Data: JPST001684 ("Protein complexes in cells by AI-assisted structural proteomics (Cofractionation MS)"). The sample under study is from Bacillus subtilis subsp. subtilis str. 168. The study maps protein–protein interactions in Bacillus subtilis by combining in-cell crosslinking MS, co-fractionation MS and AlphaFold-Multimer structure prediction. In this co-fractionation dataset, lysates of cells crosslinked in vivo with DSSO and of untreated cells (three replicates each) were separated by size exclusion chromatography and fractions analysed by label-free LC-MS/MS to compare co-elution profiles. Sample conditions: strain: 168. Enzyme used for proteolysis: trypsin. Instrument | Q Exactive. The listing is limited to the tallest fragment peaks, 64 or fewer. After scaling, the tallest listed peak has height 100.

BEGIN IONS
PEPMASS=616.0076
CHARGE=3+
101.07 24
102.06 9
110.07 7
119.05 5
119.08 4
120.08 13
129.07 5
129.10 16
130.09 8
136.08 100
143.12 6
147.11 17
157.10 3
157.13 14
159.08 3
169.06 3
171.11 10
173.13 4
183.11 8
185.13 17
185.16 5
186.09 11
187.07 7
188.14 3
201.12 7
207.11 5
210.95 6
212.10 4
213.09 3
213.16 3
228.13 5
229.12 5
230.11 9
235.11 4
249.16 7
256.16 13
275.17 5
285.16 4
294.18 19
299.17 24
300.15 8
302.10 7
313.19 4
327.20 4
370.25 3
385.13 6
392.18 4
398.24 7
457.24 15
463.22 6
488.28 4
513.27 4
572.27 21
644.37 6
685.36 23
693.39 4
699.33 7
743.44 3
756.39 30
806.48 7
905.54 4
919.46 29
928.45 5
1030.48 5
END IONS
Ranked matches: {"LNTYAQLAVEVGVNVQK": "probable"}
Modified residues: none; Monoisotopic mass: 1844.9996 Da; Precursor error: +0.7 ppm; Matched intensity: 38%; Bonds covered: 7 of 16; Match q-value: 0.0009; Protein match: Aminopeptidase AmpS (ampS, P39762); Protein positions: 8-24; Stretches of unproven order: L1-N2, T3-E10, N14-V15
Assignments: {"immonium Q": 101.07, "immonium E": 102.06, "y1-H2O": 129.10, "y1-NH3": 130.09, "immonium Y": 136.08, "y1": 147.11, "b2": 228.13, "internal VGV": 256.16, "y2": 275.17, "y5(2+)": 294.18, "internal AVE": 300.15, "internal AQL": 313.19, "y4": 488.28, "y6": 644.37, "y7": 743.44}